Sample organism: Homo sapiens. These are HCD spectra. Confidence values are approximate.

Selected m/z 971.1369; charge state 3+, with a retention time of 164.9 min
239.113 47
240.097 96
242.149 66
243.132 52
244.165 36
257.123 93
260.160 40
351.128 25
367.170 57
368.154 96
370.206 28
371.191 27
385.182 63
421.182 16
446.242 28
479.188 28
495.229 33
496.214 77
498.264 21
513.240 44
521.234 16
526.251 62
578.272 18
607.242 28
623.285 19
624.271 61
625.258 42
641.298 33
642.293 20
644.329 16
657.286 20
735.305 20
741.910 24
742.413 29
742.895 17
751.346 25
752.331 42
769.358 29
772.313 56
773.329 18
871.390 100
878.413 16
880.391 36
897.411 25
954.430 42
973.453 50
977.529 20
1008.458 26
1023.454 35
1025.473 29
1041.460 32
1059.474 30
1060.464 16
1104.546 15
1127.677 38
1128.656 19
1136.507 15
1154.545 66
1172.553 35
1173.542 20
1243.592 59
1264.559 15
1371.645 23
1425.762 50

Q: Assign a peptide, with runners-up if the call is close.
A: TQHEEFVTSLAQQQQQQQQQQQQL
Posterior probability: 99%
Not ruled out: none in contention

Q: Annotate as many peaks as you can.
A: 260.160 y2 | 644.329 y5 | 367.170 b3 | 496.214 b4 | 625.258 b5 | 772.313 b6 | 871.390 b7 | 1059.474 b9 | 1172.553 b10 | 1243.592 b11 | 1371.645 b12 | 878.413 b15++ | 242.149 y2-H2O | 243.132 y2-NH3 | 370.206 y3-H2O | 371.191 y3-NH3 | 498.264 y4-H2O | 479.188 b4-NH3 | 240.097 b4-NH3++ | 607.242 b5-H2O | 954.430 b8-H2O | 1041.460 b9-H2O | 521.234 b9-H2O++ | 1154.545 b10-H2O | 578.272 b10-NH3++ | 257.123 QQ internal | 385.182 QQQ internal | 513.240 QQQQ internal

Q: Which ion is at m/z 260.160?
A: That peak, m/z 260.160, is y2: the last 2 residues (QL), charge 1+.

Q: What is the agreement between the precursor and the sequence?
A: From the calculated m/z, 971.1358, an error of +1.1 ppm follows.